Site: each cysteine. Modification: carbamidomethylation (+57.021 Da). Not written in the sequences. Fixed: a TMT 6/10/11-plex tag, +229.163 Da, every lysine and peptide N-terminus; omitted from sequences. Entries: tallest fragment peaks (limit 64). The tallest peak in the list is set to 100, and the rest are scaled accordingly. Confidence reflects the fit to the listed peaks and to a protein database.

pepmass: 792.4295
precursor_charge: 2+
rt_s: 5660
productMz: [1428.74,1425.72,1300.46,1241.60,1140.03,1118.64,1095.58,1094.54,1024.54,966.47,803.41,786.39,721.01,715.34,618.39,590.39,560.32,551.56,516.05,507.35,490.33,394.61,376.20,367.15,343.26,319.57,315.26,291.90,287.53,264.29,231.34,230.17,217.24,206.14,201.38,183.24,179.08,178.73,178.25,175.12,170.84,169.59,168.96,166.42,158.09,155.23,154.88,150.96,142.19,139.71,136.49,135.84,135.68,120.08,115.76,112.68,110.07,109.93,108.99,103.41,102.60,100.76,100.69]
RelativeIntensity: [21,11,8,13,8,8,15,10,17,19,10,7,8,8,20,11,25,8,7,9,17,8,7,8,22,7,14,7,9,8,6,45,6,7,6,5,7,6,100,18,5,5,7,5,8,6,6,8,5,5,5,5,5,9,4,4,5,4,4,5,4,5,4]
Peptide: LFQYGADALSNR
Est. probability: 99%
Mods: only the fixed ones; Theoretical neutral mass: 1582.8306 Da; Explained intensity: 42%; Backbone bonds with an ion: 8 of 11; Precursor neutral mass: 1582.844 Da
Peak annotations:
- imm(F), 120.08
- y1-NH3, 158.09
- y1, 175.12
- tag ion, 230.17
- a1, 315.26
- b1, 343.26
- y3, 376.20
- b2, 490.33
- y5, 560.32
- a3, 590.39
- b3, 618.39
- y8-NH3, 786.39
- y8, 803.41
- y9, 966.47
- b7, 1024.54
- y10, 1094.54
- b8, 1095.58
- y11, 1241.60

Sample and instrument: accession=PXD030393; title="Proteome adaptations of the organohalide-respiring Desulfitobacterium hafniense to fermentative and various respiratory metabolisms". The specimen is from Desulfitobacterium hafniense DCB-2. Conditions of this sample: strain: DCB-2; material: cells; extract: OFF-Gel peptide fraction; fraction: 04. Protein cleavage by trypsin. Mass spectrometer: Orbitrap Fusion Lumos. Fragmentation method: HCD.